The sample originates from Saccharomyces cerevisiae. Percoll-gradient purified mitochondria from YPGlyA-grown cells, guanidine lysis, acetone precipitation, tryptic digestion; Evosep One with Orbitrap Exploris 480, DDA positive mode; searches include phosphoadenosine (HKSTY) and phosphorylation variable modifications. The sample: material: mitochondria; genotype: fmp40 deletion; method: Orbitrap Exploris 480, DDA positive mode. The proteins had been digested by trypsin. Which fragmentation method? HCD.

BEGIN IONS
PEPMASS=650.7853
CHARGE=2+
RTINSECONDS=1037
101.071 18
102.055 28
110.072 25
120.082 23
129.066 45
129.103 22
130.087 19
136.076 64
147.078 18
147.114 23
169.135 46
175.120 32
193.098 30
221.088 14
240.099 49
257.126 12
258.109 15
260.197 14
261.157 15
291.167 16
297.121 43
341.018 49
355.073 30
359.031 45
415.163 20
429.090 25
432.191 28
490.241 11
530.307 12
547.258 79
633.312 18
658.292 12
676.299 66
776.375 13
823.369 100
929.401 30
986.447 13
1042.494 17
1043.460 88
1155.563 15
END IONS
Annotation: 175.120 -> y1, 490.241 -> y4, 547.258 -> y5, 676.299 -> y6, 823.369 -> y7, 986.447 -> y8, 1043.460 -> y9, 258.109 -> b2, 658.292 -> y6-H2O, 240.099 -> b2-H2O, 297.121 -> b3-H2O, 102.055 -> a1, 101.071 -> Q immonium, 120.082 -> F immonium, 136.076 -> Y immonium
Proposed peptide: EQGYFEGNNSR
Confidence in the match: high, 99%
Not ruled out: none
Modified residues: none
Elemental formula: C54H77N17O21
Mass error: +6.2 ppm
Intensity explained: 52%
Backbone bonds with an ion: 7 of 10
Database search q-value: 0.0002
Taxon: Saccharomyces cerevisiae
Observed mass: 1299.556 Da